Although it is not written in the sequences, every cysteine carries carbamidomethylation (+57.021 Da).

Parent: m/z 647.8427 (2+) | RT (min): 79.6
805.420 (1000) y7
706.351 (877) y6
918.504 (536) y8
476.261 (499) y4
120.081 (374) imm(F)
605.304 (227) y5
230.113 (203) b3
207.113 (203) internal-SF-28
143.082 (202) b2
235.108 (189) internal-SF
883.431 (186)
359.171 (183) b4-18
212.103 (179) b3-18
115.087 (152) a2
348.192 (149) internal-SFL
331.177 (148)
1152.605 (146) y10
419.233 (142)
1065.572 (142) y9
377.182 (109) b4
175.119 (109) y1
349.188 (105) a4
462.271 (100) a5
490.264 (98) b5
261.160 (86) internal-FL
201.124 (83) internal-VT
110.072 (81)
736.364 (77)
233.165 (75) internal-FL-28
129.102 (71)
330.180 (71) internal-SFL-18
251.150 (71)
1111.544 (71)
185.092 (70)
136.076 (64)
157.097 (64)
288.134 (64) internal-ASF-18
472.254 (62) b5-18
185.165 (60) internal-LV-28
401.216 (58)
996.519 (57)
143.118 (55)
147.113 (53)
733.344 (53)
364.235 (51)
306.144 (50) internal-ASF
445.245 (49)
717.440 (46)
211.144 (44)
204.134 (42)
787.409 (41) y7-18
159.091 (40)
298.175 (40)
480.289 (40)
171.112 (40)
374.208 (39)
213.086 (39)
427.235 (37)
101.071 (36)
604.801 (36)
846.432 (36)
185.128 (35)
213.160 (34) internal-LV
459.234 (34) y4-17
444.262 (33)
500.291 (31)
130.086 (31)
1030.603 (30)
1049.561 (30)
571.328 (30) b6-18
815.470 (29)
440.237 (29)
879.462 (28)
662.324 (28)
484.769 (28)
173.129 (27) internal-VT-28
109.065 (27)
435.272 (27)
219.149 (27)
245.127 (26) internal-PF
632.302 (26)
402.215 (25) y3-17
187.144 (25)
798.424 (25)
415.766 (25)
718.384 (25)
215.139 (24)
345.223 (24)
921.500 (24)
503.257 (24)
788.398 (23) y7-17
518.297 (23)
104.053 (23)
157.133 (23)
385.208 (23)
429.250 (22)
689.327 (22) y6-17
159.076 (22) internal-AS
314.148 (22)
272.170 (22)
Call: AASFLVTEGPFR - 0.99
PTMs: none
Molecular formula: C60H91N15O17
Calculated mass: 1293.6717 Da
Mass error: -0.7 ppm
Matched intensity: 71%
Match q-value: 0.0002
Observed mass: 1293.671 Da
Probable co-eluting peptide: SPNIFFEDVAR, 2+, precursor 647.82. Ions: 185.092 b2 | 345.223 y3 | 736.364 y6 | 883.431 y7 | 996.519 y8

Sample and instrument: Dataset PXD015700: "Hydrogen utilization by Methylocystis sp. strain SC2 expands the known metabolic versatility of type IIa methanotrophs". The sample was taken from Methylocystis hydrogenophila. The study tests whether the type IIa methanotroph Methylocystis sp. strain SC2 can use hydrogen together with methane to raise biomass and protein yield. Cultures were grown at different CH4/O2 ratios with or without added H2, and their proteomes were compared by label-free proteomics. Sample details: strain: SC2; material: cells. The protease used was trypsin. The mass spectrometer used for acquisition was Q Exactive.